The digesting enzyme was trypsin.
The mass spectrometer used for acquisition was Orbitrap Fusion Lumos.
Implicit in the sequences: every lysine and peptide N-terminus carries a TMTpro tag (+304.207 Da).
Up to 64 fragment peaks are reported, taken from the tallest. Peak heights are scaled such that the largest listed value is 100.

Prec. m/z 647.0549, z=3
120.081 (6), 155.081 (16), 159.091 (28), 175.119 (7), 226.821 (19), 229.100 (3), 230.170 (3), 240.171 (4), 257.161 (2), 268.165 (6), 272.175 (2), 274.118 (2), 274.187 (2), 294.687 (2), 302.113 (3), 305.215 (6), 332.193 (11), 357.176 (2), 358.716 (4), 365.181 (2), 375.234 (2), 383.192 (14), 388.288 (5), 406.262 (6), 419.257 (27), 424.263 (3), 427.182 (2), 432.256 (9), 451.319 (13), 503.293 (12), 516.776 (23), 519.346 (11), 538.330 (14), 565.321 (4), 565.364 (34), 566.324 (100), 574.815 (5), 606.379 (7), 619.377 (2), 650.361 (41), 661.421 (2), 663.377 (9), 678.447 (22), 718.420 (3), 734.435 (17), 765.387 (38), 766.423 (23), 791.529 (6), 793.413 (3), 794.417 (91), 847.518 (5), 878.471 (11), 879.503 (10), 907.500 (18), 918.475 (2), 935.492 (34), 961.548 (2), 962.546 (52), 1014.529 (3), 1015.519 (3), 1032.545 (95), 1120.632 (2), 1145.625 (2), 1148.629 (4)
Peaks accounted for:
  451.319 y(1) +K
  565.364 y(2) +N
  678.447 y(3) +I
  791.529 y(4) +L
  406.262 b(1) +T
  519.346 b(2) +L
  606.379 b(3) +S
  734.435 b(4) +Q
  847.518 b(5) +L
  962.546 b(6) +D
  1148.629 b(7) +W
  661.421 y(3)-NH3
  1120.632 a(7)
  357.176 int. QLD
  159.091 imm W
  305.215 whole tag
Ranking:
  TLSQLDWLINK | 99%
Modified residues: only the fixed ones
Calculated monoisotopic mass: 1938.1435 Da
Bonds covered: 10 of 10
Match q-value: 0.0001
Neutral mass: 1938.143 Da